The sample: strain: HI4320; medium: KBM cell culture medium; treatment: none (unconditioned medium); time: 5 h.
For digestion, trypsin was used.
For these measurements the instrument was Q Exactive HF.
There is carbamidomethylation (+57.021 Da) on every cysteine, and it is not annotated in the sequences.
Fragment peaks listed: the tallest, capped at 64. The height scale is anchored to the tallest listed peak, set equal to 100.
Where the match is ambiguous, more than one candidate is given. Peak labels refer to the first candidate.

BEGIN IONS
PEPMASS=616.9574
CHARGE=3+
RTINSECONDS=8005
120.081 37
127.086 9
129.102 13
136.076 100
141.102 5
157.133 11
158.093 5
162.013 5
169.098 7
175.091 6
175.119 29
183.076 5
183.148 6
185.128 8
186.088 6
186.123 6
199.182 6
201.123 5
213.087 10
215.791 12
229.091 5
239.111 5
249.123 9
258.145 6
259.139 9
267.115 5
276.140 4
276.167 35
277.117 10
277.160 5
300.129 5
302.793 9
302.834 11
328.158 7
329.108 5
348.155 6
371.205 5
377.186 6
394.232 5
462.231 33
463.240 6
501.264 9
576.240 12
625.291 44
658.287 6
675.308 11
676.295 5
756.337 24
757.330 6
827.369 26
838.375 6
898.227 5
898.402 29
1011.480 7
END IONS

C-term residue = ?
Arginine, symbol R.

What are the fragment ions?
175.119  y1+ +R
276.167  y2+ +T
462.231  y4+ +GE
625.291  y5+ +Y
756.337  y6+ +M
827.369  y7+ +A
898.402  y8+ +A
1011.480  y9+ +L
277.117  b2+ +FE
348.155  b3+ +A
576.240  b5+ +NN
675.308  b6+ +V
838.375  b7+ +Y
158.093  y1-NH3+
259.139  y2-NH3+
658.287  b6-NH3+
249.123  a2+
157.133  internal LA-CO
185.128  internal LA
186.088  internal AN
229.091  internal NN
300.129  internal ANN
328.158  internal NNV
120.081  Imm-F
136.076  Imm-Y

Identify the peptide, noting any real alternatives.
FEANNVYLAAMYGETR 0.99

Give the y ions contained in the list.
y1, y2, y4, y5, y6, y7, y8 and y9.